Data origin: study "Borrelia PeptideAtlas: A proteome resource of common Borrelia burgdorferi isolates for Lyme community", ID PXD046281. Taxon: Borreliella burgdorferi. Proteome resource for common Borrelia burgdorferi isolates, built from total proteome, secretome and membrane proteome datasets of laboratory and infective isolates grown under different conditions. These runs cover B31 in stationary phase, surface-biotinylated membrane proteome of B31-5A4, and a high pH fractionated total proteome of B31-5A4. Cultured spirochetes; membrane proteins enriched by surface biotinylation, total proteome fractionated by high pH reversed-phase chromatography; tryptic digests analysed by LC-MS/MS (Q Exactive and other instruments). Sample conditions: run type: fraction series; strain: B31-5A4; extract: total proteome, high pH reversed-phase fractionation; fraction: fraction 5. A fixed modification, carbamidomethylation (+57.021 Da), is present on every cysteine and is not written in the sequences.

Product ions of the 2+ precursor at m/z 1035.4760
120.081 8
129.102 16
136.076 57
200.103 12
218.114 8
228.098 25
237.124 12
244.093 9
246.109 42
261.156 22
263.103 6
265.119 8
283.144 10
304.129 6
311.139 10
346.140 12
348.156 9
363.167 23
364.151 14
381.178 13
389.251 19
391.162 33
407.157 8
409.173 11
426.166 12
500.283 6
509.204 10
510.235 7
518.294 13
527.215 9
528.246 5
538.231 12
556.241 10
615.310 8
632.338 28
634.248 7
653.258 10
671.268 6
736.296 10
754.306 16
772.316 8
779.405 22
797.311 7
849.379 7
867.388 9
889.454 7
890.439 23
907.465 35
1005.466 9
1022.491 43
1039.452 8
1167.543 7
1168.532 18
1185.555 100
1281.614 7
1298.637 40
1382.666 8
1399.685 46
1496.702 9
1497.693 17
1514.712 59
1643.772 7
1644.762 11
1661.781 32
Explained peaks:
261.156: y2 +NK
389.251: y3 +K
518.294: y4 +E
632.338: y5 +N
779.405: y6 +F
907.465: y7 +Q
1022.491: y8 +N(+0.98)
1185.555: y9 +Y
1298.637: y10 +I
1399.685: y11 +T
1514.712: y12 +D
1661.781: y13 +F
246.109: b3 +SGT
409.173: b4 +Y
556.241: b5 +F
671.268: b6 +D
772.316: b7 +T
129.102: y1-18
500.283: y4-18
615.310: y5-17
889.454: y7-18
890.439: y7-17
1005.466: y8-17
1167.543: y9-18
1168.532: y9-17
1281.614: y10-17
1382.666: y11-17
1496.702: y12-18
1497.693: y12-17
1643.772: y13-18
1644.762: y13-17
228.098: b3-18
391.162: b4-18
538.231: b5-18
653.258: b6-18
754.306: b7-18
867.388: b8-18
218.114: a3
381.178: a4
528.246: a5
237.124: int(TY-28)
244.093: int(N(+0.98)Q)
263.103: int(FD)
265.119: int(TY)
283.144: int(YF-28)
311.139: int(YF)
346.140: int(FDT-18)
364.151: int(FDT)
407.157: int(YN(+0.98)Q)
426.166: int(YFD)
527.215: int(TYFD)
120.081: F immonium
136.076: Y immonium
Putative peptide: SGTYFDTIYN(+0.98)QFNEKNK, very strong
Molecular formula: C93H132N22O32
Precursor error: -0.2 ppm
Matched intensity: 90%
Bond coverage: 13 of 16
Neutral mass: 2068.937 Da
Residues whose order the peaks leave open: S1-T3, N16-K17